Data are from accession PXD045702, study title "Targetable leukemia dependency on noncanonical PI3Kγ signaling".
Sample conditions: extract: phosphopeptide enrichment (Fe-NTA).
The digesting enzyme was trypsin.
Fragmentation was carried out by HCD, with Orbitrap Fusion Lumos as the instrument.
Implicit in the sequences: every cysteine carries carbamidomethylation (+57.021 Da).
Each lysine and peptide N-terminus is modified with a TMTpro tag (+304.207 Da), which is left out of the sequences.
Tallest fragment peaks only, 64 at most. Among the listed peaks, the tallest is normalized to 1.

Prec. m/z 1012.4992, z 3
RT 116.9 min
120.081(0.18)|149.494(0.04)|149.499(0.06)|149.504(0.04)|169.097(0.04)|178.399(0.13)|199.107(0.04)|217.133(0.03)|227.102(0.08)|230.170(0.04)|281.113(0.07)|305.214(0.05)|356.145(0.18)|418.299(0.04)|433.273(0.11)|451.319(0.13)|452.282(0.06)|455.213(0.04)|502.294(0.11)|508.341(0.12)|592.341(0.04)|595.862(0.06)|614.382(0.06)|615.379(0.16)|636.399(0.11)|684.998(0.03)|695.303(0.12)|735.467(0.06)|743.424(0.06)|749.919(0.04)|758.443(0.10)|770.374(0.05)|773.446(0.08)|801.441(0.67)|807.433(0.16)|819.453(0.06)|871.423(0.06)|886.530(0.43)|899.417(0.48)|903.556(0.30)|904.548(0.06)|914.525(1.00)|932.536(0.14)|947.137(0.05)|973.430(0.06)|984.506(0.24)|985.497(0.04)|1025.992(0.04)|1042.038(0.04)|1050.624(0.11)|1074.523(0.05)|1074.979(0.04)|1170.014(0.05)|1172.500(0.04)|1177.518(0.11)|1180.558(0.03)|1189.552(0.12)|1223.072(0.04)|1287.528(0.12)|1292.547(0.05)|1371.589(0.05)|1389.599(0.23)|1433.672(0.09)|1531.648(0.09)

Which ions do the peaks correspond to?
{"120.08": "Imm-F", "305.21": "whole tag", "356.15": "internal PEE", "418.30": "b(1)", "451.32": "y(1)", "452.28": "y(6)^2+", "455.21": "internal PEEV", "508.34": "y(2)", "636.40": "y(3)", "735.47": "y(4)", "886.53": "y(6)-17", "903.56": "y(6)", "1050.62": "y(7)", "1074.52": "b(7)-98", "1172.50": "b(7)", "1189.55": "b(8)-98", "1287.53": "b(8)", "1433.67": "b(10)-98", "1531.65": "b(10)"}

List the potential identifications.
LES[Phospho]EEAEDPFPEEVFPAVQGK
Probability correct: 99%
Alternatives: -

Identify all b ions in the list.
b1, b7, b8 and b10.

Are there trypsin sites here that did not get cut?
No.